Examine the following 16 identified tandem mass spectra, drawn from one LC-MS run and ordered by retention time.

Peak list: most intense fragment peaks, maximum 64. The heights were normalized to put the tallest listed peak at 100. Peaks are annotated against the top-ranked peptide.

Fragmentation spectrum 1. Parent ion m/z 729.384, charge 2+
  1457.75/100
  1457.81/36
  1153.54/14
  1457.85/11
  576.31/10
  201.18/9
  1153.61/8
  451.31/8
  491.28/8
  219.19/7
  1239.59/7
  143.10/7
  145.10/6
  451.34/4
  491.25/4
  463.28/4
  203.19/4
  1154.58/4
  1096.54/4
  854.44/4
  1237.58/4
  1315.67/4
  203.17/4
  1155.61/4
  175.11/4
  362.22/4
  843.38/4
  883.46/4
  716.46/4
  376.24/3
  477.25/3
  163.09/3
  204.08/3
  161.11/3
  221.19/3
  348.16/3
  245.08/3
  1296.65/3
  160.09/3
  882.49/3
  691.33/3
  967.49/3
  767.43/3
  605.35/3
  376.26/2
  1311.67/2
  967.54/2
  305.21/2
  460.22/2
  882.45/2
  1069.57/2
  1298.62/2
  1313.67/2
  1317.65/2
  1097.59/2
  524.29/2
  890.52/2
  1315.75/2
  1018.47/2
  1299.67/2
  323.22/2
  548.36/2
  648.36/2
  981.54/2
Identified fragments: y4 (477.25), y5 +V (576.31), y6 +D (691.33), y8 +IY (967.49), y9 +E (1096.54), b2 +(+304.21)-GE (491.28), b4 +IY (767.43), b5 +D (882.45), y4-17 (460.22), a2 (463.28), precursor (1457.75)
Leading candidate: (+304.21)-GEIYDVSQSR
Match confidence: 90%
Also possible: -

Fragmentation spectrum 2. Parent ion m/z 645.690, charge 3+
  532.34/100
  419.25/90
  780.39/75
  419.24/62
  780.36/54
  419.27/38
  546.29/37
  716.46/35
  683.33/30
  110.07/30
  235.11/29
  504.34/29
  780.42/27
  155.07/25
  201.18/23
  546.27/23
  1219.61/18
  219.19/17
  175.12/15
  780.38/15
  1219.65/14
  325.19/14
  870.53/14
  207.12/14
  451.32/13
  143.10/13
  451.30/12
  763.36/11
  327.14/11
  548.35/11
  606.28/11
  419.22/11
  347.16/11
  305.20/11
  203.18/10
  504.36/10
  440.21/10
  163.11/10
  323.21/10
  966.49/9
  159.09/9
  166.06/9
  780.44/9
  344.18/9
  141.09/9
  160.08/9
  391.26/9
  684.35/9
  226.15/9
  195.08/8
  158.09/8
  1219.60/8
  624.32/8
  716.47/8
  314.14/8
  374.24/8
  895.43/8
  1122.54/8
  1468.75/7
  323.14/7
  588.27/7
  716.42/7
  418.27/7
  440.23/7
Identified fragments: y1 +R (175.12), y4 +GQW (546.27), y5 +H (683.33), y6 +P (780.39), y7 +D (895.43), y10 +GVA (1122.54), y11 +P (1219.60), b1 +(+304.21)-N (419.25), b2 +I (532.34), b4 +LA (716.46), b6 +PG (870.53), y1-17 (158.09), y2-17 (344.18), y6-17 (763.36), a1 (391.26), a2 (504.34), internal APGV (325.19)
Leading candidate: (+304.21)-NILAPGVADPHGQWR
Match confidence: 99%
Also possible: -

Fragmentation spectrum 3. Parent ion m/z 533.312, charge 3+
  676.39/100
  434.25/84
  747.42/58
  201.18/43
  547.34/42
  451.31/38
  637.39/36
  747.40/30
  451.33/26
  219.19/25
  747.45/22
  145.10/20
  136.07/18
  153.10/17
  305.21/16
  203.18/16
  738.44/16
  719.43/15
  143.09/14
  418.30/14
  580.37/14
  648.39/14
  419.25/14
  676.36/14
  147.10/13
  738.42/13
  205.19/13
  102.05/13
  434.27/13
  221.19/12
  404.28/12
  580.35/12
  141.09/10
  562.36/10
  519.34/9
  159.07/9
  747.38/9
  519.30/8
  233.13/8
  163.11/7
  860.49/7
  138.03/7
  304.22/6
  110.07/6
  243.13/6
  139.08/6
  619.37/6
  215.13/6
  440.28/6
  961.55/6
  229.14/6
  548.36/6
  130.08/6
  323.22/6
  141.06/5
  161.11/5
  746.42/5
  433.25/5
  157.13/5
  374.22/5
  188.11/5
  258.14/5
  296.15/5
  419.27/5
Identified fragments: y1 +K(+304.21) (451.31), y2 +E (580.35), y3 +G (637.39), y4 +T (738.42), b1 +(+304.21)-E (434.25), b2 +I (547.34), b3 +E (676.39), b4 +A (747.42), b5 +I (860.49), b6 +T (961.55), y2-18 (562.36), y3-18 (619.37), a2 (519.34), a3 (648.39), internal IE (243.13), intact tag (305.21)
Leading candidate: (+304.21)-EIEAITGEK(+304.21)
Match confidence: 99%
Also possible: -

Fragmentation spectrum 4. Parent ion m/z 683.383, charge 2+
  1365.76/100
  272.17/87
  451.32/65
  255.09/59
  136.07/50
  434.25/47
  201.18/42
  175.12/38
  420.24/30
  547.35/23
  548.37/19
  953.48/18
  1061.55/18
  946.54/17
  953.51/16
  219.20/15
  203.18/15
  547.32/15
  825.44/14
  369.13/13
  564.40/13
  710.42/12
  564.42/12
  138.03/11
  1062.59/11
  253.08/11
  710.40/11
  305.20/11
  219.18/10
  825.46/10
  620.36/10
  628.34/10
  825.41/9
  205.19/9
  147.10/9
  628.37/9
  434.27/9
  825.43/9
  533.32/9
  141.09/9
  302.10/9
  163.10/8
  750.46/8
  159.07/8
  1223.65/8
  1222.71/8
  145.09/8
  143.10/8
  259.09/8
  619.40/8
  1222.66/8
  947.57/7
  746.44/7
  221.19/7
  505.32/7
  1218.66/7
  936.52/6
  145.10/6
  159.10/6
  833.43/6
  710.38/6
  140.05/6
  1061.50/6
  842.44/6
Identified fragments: y1 +R (175.12), y7 (833.43), b1 +(+304.21)-D (420.24), b2 +L (533.32), b3 +S (620.36), b7 (1062.59), a2 (505.32)
Leading candidate: (+304.21)-DLSISELER
Match confidence: 90%
Also possible: -

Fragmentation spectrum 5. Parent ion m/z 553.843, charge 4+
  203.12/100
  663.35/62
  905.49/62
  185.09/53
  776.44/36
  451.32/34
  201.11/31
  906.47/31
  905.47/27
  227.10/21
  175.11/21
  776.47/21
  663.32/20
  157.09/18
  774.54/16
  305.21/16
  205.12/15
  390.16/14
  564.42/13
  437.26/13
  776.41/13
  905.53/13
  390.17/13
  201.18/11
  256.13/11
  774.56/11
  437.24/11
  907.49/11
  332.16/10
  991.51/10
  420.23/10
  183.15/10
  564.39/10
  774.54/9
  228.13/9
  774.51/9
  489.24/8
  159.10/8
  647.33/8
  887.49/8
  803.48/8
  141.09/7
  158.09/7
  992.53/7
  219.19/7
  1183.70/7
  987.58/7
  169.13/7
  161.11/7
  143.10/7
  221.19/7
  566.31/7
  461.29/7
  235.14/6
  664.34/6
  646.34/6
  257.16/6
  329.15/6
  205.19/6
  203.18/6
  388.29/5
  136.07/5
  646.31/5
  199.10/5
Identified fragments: y1 +K(+304.21) (451.32), y4 +PLL (774.54), b2 +(+42.01)-AA (185.09), b3 +A (256.13), a2 (157.09)
Leading candidate: (+42.01)-AAAPSPSSVK(+304.21)PVPLLK(+304.21)
Match confidence: 90%
Also possible: -

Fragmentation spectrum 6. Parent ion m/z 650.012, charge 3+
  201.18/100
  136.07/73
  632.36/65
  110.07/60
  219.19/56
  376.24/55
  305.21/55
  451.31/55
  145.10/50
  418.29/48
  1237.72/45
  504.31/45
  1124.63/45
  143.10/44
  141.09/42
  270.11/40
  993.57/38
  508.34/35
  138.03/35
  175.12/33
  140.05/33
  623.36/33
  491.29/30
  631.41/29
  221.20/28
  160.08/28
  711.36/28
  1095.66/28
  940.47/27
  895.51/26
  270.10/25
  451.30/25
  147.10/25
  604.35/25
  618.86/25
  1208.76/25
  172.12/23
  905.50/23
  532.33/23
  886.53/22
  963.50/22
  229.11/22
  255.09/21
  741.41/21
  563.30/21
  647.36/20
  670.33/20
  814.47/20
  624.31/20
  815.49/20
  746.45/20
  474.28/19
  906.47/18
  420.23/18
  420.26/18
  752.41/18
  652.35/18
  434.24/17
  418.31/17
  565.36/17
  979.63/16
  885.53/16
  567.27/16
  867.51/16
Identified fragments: y1 +R (175.12), y6 (624.31), b1 +(+304.21)-I (418.29), b2 +F (565.36)
Leading candidate: (+304.21)-IFTDNLQTSGAYSAR
Match confidence: 90%
Also possible: -

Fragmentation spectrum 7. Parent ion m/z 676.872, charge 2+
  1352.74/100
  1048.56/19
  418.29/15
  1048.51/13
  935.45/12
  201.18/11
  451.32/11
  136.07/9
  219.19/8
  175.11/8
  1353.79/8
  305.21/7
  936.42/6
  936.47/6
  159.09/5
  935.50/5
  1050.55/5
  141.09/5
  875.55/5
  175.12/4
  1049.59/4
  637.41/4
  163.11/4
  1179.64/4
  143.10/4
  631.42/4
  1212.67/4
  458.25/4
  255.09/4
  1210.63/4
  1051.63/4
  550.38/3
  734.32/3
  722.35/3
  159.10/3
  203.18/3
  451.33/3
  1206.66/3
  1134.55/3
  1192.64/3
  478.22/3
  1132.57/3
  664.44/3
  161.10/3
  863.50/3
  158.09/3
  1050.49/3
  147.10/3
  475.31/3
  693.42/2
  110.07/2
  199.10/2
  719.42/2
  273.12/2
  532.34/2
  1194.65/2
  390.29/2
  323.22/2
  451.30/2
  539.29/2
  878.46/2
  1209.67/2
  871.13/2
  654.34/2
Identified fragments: y1 +R (175.12), y4 +MGD (478.22), y9 (935.45), b1 +(+304.21)-I (418.29), b2 +G (475.31), b3 +G (532.34), b6 +VMI (875.55), y1-17 (158.09), y2-17 (273.12), a1 (390.29), precursor (1352.74)
Leading candidate: (+304.21)-IGGVMIMGDR
Match confidence: 90%
Also possible: -

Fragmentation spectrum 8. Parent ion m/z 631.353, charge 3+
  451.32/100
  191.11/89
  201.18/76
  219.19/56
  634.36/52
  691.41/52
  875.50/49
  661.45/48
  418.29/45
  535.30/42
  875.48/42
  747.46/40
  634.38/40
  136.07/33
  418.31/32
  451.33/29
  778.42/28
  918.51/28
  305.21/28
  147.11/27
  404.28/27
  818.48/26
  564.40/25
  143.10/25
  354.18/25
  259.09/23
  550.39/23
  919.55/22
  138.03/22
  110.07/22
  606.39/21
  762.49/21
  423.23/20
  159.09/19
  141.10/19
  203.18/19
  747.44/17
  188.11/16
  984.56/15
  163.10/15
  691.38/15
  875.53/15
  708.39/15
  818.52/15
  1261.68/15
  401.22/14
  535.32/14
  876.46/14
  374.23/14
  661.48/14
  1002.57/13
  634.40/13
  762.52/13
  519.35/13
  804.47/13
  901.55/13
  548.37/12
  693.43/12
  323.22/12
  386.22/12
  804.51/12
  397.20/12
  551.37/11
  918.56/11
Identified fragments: y3 +TFR (423.23), y7 (778.42), y8 +P (875.48), b1 +(+304.21)-L (418.29), b2 +T (519.35), b4 +GD (691.38), b5 +L (804.47), b6 +N (918.51), a3 (548.37)
Leading candidate: (+304.21)-LTGDLNVPAGQVTFR
Match confidence: 90%
Also possible: -

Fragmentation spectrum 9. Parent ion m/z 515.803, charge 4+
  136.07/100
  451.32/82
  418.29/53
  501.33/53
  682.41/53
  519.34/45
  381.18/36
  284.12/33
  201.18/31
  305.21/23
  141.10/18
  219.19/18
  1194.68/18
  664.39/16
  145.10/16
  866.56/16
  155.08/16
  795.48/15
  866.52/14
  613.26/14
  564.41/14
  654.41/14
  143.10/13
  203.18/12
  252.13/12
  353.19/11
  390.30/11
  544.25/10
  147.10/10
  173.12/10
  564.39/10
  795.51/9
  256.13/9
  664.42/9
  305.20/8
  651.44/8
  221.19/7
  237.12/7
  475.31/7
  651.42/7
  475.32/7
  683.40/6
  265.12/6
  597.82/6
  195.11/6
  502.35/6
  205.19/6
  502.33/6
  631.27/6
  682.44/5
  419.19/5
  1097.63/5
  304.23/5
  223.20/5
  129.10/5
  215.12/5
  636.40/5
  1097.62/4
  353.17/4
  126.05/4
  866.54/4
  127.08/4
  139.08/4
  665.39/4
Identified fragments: y1 +K(+304.21) (451.32), y2 +L (564.41), y3 +S (651.44), y7 (1097.62), y8 +P (1194.68), b1 +(+304.21)-I (418.29), b2 +T (519.34), b3 +Y (682.41), b4 +I (795.48), b5 +A (866.52), b2-18 (501.33), b3-18 (664.39), a1 (390.30), a3 (654.41), internal TY-28 (237.12), internal PPG (252.13), internal TY (265.12), internal PGE (284.12), internal PPGE (381.18), internal PPGEYS (631.27)
Leading candidate: (+304.21)-ITYIAPPGEYSLK(+304.21)
Match confidence: 99%
Also possible: -

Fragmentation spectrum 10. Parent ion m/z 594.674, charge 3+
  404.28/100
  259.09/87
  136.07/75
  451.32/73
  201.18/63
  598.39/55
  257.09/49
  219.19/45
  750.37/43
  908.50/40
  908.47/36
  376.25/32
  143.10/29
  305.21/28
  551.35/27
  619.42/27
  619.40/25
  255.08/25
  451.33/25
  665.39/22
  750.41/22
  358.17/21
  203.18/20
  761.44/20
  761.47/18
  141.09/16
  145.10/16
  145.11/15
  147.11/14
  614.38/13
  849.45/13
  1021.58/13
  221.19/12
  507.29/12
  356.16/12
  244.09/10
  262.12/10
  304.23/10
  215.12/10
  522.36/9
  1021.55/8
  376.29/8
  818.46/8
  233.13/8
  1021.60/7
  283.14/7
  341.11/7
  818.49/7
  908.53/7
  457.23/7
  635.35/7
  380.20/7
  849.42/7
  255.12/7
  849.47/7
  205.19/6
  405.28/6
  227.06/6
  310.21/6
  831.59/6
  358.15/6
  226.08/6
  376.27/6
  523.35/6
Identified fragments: y1 +K(+304.21) (451.32), y2 +F (598.39), y3 +Y (761.44), b1 +(+304.21)-V (404.28), b2 +F (551.35), b3 +N (665.39), b5 +QD (908.47), b6 +L (1021.58), a1 (376.29), a2 (523.35), imm(Y) (136.07), intact tag (305.21)
Leading candidate: (+304.21)-VFNQDLYFK(+304.21)
Match confidence: 99%
Also possible: -

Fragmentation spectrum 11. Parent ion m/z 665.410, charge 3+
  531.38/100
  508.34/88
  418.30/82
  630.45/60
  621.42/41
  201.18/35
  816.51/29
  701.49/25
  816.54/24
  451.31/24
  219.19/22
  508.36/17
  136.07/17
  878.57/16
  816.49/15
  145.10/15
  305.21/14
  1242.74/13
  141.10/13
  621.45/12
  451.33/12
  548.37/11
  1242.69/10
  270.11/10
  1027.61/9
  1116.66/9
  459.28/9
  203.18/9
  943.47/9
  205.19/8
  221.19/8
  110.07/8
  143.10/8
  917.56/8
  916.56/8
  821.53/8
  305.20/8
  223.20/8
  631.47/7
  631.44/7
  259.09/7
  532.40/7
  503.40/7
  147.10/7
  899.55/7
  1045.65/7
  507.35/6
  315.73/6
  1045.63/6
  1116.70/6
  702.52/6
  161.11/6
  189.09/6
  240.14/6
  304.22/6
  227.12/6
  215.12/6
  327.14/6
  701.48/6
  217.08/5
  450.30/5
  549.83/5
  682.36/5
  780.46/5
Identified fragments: y1 +K(+304.21) (451.31), y2 +G (508.34), y3 +I (621.42), y5 +SL (821.53), y6 +G (878.57), b1 +(+304.21)-L (418.30), b2 +L (531.38), b3 +V (630.45), b4 +A (701.48), b5 +D (816.51), b6 +T (917.56), b7 +Q (1045.63), b8 +A (1116.66), y13-17^2+ (780.46), b6-18 (899.55), b7-18 (1027.61), b10-18 (1242.69), intact tag (305.21)
Leading candidate: (+304.21)-LLVADTQAGSLIGK(+304.21)
Match confidence: 99%
Also possible: -

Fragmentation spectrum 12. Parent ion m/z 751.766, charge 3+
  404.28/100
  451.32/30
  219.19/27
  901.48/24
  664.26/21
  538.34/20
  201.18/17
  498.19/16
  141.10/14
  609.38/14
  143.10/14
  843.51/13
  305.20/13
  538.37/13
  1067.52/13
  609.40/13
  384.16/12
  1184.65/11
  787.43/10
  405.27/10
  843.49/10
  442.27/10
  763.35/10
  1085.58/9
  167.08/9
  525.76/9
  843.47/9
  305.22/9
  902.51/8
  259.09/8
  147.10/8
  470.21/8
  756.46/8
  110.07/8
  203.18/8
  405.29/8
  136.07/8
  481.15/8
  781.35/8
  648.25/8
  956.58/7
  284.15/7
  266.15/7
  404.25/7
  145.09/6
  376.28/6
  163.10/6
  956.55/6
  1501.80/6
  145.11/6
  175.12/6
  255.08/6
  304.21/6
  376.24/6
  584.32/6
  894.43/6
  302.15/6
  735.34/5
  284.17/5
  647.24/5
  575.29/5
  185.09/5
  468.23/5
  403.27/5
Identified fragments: y1 +K(+304.21) (451.32), y3 +AS (609.38), y4 +F (756.46), y5 +S (843.49), y6 +I (956.58), b1 +(+304.21)-V (404.28), b5 (787.43), b6 +N (901.48), a1 (376.28)
Leading candidate: (+304.21)-VPGNDNPSVLISFASK(+304.21)
Match confidence: 99%
Also possible: -

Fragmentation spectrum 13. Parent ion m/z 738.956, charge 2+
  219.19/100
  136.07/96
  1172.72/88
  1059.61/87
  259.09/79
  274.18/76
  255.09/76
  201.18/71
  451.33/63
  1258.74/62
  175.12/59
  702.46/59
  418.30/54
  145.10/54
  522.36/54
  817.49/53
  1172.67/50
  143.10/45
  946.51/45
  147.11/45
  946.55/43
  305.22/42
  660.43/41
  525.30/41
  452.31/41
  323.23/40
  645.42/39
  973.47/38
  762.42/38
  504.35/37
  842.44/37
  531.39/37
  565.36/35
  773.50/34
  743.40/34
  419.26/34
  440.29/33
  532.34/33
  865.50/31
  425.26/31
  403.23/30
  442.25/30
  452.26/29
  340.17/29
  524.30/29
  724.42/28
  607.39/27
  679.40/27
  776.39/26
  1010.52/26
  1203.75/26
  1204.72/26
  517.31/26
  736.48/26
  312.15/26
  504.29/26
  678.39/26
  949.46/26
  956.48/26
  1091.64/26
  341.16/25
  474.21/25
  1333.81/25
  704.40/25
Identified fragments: y1 +R (175.12), y2 +V (274.18), y3 +E (403.23), y4 +T (504.29), y6 +SI (704.40), y7 +L (817.49), y8 +E (946.51), y9 +L (1059.61), b1 +(+304.21)-L (418.30), b3 +LE (660.43), b4 +L (773.50)
Leading candidate: (+304.21)-LLELSITEVR
Match confidence: 99%
Also possible: -

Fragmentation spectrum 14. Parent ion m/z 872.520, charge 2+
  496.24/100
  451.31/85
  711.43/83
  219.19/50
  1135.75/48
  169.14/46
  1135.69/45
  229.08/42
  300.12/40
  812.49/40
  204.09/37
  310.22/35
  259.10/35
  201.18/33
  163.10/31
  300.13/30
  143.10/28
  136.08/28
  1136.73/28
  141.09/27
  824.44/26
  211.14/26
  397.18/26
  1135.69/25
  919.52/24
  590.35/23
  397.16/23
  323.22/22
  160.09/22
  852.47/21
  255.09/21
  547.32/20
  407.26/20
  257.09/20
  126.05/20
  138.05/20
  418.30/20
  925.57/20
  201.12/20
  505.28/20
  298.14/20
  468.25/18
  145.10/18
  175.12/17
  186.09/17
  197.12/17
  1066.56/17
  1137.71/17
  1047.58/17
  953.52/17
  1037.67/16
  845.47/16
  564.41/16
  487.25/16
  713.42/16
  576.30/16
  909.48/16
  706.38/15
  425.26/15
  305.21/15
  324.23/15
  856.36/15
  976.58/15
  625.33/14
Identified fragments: y1 +K(+304.21) (451.31), y3 +PY (711.43), y4 +T (812.49), y5 +L (925.57), y7 +PL (1135.69), b2 +(+42.01)-GE (229.08), b3 +A (300.12), b4 +P (397.18), b5 +V (496.24), b7 +IP (706.38), internal PVIP (407.26), imm(Y) (136.08), intact tag (305.21)
Leading candidate: (+42.01)-GEAPVIPLLTPYK(+304.21)
Match confidence: 99%
Also possible: -

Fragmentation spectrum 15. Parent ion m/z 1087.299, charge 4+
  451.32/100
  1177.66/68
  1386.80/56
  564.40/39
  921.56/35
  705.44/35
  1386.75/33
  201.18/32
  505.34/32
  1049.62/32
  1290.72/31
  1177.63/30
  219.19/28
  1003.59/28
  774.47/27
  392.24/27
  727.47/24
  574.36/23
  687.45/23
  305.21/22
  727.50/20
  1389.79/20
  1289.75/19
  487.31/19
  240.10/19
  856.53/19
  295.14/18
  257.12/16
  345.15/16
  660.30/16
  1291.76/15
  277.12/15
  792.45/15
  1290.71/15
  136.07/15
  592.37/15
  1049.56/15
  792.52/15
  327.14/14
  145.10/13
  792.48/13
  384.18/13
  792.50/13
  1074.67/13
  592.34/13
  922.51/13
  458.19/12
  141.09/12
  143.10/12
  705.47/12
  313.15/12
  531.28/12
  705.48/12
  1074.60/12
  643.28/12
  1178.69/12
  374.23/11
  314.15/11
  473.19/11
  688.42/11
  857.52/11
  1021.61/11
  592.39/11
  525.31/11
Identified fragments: y1 +K(+304.21) (451.32), y2 +I (564.40), y3 +Y (727.47), y5 +FE (1003.59), y6 +A (1074.60), y9 +PSQ (1386.75), b1 +(+304.21)-S (392.24), b2 +I (505.34), b3 +S (592.37), b4 +L (705.44), b5 +S (792.48), b8 +EQQ (1177.63), b9 +L (1290.72), b10 +V (1389.79), b2-18 (487.31), b5-18 (774.47), internal PSQ-18 (295.14), internal PSQ (313.15), intact tag (305.21)
Leading candidate: (+304.21)-SISLSEQQLVDC(+57.02)AGAFNNYGC(+57.02)NGGLPSQAFEYIK(+304.21)
Match confidence: 90%
Also possible: -

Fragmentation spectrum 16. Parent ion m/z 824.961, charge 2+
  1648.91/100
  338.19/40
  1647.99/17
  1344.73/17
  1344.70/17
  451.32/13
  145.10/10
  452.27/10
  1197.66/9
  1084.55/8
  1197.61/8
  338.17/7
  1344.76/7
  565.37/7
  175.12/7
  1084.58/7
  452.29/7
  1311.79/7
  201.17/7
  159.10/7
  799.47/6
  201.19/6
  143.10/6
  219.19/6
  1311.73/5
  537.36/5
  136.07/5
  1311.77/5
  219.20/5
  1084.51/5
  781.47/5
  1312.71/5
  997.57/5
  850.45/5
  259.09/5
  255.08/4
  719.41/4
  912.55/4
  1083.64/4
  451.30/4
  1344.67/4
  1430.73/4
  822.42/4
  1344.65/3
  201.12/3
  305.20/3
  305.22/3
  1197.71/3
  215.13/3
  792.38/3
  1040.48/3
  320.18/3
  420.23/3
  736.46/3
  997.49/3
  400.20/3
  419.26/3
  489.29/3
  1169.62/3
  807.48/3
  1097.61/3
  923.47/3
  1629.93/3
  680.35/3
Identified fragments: y1 +R (175.12), y2 +Y (338.19), y5 +NLD (680.35), y7 +IG (850.45), y8 +F (997.49), y9 +S (1084.55), y10 +L (1197.61), b1 +(+304.21)-F (452.27), b2 +L (565.37), b4 +SF (799.47), b5 +I (912.55), b7 +GN (1083.64), b9 +LD (1311.73), b4-18 (781.47), a2 (537.36), precursor (1648.91), imm(Y) (136.07)
Leading candidate: (+304.21)-FLSFIGNLDYR
Match confidence: 99%
Also possible: -

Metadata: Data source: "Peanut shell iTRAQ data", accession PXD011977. Sample species: Arachis hypogaea. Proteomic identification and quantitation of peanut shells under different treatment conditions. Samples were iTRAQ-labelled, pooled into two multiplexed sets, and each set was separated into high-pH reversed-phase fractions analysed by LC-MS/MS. Recorded for this sample: run type: fraction series; material: shell; extract: high-pH reversed-phase peptide fraction; itraq channels: mixed treatment conditions. Peptides were produced with trypsin as the protease. The mass spectrometer was TripleTOF 5600.